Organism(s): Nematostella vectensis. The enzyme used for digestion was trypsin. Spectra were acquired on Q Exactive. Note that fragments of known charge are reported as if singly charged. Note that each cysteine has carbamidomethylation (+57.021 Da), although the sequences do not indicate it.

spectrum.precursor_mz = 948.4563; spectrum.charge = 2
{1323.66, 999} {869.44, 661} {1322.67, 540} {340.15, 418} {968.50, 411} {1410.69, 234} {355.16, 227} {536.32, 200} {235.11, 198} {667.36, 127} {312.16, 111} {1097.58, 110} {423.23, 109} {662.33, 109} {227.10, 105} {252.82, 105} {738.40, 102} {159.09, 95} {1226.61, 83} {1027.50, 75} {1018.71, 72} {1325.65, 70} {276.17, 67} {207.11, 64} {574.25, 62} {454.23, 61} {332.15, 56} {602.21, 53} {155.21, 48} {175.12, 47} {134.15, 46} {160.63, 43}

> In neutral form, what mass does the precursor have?
1894.898 Da, found by subtracting 1.00728 from the m/z and multiplying the difference by 2.

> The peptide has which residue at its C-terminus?
Residue: arginine (R).

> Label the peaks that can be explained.
175.12 y1 +R
276.17 y2 +T
423.23 y3 +F
536.32 y4 +L
667.36 y5 +M
738.40 y6 +A
869.44 y7 +M
968.50 y8 +V
1322.67 y11 +PEQ
340.15 b3 +[Gln->pyro-Glu]-QEV
574.25 b5 +FS
312.16 a3
207.11 int. FS-CO
227.10 int. PE
235.11 int. FS
355.16 int. PEQ

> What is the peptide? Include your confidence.
- [Gln->pyro-Glu]-QEVFSPEQVMAMLFTR (prob. 0.99)

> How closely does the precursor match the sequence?
The deviation from the calculated m/z of 948.4551 is +1.2 ppm.

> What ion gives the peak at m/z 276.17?
The signal at m/z 276.17 is annotated y2: the last 2 residues (TR), charge 1+.